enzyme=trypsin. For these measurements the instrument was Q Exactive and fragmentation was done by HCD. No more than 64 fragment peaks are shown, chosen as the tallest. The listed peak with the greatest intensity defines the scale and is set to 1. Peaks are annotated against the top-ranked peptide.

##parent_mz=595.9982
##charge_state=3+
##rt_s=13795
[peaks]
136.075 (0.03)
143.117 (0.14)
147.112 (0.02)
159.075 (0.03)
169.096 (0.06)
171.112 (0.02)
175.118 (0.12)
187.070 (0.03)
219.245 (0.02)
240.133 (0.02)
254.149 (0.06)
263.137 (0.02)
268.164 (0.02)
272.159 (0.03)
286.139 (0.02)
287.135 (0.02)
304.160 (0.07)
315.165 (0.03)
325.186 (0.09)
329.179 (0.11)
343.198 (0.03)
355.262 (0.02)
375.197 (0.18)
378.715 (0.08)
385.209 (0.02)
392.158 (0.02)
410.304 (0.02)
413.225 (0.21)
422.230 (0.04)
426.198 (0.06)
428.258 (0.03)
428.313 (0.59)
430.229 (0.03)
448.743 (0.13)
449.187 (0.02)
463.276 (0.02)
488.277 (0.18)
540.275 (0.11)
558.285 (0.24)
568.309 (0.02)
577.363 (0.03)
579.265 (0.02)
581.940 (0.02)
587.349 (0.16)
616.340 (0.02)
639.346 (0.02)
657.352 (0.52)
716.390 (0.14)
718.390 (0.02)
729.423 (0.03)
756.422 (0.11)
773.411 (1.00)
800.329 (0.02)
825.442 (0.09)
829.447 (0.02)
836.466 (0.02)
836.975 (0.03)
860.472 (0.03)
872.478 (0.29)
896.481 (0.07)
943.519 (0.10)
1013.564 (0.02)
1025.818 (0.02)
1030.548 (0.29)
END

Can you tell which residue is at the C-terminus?
Arginine, symbol R.

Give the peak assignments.
175.118 y(1) +R, 304.160 y(2) +E, 375.197 y(3) +A, 488.277 y(4) +L, 587.349 y(5) +V, 716.390 y(6) +E, 773.411 y(7) +G, 872.478 y(8) +V, 943.519 y(9) +A, 1030.548 y(10) +S, 171.112 b(1) +(cam)-L, 272.159 b(2) +T, 343.198 b(3) +A, 430.229 b(4) +S, 558.285 b(5) +Q, 657.352 b(6) +V, 756.422 b(7) +V, 1013.564 b(10) +SAV, 287.135 y(2)-NH3, 254.149 b(2)-H2O, 325.186 b(3)-H2O, 540.275 b(5)-H2O, 639.346 b(6)-H2O, 825.442 b(8)-H2O, 896.481 b(9)-H2O, 143.117 a(1), 159.075 int(AS), 187.070 int(GE), 286.139 int(VGE), 315.165 int(SQV), 385.209 int(VGEV)

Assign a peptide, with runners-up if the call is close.
(cam)-LTASQVVSAVGEVLAER
P(correct): 0.85

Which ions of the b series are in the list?
b1, b2, b3, b4, b5, b6, b7 and b10.

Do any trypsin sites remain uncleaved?
Missed cleavages: none.

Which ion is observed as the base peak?
It is y(7) at m/z 773.411: the last 7 residues (GEVLAER), charge 1+.

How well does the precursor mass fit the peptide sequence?
The m/z should be 595.9950 in theory, so the error is +5.3 ppm.